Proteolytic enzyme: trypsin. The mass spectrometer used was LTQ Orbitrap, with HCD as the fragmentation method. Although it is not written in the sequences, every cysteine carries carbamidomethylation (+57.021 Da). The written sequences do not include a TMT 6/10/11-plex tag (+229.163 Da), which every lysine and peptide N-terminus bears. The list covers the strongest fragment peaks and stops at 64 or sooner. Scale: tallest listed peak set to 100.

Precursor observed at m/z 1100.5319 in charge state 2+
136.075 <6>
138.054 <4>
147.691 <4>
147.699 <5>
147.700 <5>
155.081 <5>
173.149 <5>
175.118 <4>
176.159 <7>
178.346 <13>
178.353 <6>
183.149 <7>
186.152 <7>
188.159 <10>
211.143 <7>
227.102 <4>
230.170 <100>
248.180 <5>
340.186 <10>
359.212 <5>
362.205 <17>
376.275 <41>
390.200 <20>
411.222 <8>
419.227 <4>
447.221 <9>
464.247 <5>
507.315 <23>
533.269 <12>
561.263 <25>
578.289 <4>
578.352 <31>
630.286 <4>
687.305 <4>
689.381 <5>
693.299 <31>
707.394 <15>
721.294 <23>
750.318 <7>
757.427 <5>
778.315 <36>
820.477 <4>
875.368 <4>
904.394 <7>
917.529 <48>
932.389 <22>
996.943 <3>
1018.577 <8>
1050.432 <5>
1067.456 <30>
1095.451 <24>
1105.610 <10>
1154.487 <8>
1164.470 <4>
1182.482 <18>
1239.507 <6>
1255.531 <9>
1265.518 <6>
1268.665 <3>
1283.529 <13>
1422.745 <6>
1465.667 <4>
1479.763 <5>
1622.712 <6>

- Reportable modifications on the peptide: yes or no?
  No, none.

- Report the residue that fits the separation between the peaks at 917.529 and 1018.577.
  With a residue mass of 101.048, threonine (T) matches the gap of 101.048.

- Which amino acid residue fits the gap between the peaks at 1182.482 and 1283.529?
  The gap is 101.047, which matches threonine (T), residue mass 101.048.

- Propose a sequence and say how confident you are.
  CGNCGPGYSTPLEAMK [99%]

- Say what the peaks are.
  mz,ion
136.075,imm. Y
155.081,GP internal
183.149,PL-CO internal
211.143,PL internal
230.170,whole tag
340.186,PLE internal
362.205,a1
376.275,y1
390.200,b1
411.222,PLEA internal
419.227,a2
447.221,b2
507.315,y2
533.269,a3
561.263,b3
578.352,y3
689.381,y4-H2O
693.299,a4
707.394,y4
721.294,b4
750.318,a5
778.315,b5
820.477,y5
875.368,b6
904.394,a7
917.529,y6
932.389,b7
1018.577,y7
1067.456,a8
1095.451,b8
1105.610,y8
1154.487,a9
1164.470,b9-H2O
1182.482,b9
1255.531,a10
1265.518,b10-H2O
1268.665,y9
1283.529,b10
1422.745,y11
1479.763,y12
1622.712,b13